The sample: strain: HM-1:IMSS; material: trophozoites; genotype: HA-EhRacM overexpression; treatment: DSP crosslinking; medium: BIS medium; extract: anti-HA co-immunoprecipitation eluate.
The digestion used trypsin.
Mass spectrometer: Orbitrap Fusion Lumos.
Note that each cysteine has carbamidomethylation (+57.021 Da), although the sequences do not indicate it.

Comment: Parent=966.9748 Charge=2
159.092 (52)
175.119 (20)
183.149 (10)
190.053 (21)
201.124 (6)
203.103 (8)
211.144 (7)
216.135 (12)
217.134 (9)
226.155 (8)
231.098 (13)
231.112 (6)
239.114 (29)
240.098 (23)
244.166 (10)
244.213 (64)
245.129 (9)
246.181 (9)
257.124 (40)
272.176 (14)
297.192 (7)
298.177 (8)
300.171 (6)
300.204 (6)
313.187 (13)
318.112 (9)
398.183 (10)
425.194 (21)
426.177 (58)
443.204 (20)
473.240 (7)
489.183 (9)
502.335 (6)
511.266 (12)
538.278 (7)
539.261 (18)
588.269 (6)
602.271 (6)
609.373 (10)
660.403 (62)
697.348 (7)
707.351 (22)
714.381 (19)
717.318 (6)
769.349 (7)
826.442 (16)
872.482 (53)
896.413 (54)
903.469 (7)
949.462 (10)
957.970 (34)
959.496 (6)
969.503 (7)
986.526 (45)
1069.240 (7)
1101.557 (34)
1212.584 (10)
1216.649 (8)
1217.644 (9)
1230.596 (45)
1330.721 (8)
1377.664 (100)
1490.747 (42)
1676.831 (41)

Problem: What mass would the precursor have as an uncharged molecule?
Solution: Take the m/z, subtract 1.00728, multiply what remains by 2, and you get 1931.935 Da.

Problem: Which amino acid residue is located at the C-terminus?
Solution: Arginine (R).

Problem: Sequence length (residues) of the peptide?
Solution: Number of residues: 16.

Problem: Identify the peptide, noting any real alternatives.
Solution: QQWIFEDNPDGTTIIR [99%]

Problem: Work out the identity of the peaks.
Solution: 175.119 [y1], 502.335 [y4], 660.403 [y6], 872.482 [y8], 986.526 [y9], 1101.557 [y10], 1230.596 [y11], 1377.664 [y12], 1490.747 [y13], 1676.831 [y14], 257.124 [b2], 443.204 [b3], 969.503 [y9-17], 1212.584 [y11-18], 239.114 [b2-18], 240.098 [b2-17], 425.194 [b3-18], 426.177 [b3-17], 538.278 [b4-18], 539.261 [b4-17], 957.970 [precursor-18^2], 203.103 [internal TT], 272.176 [internal WI-28], 300.171 [internal WI], 159.092 [W immonium]

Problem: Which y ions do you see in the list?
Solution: y1, y4, y6, y8, y9, y10, y11, y12, y13 and y14.

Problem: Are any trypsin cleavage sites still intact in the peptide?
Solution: Count: 0.

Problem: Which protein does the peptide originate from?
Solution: Ricin B lectin domain-containing protein (EHI_167480, C4MAY3), residues 80 to 95.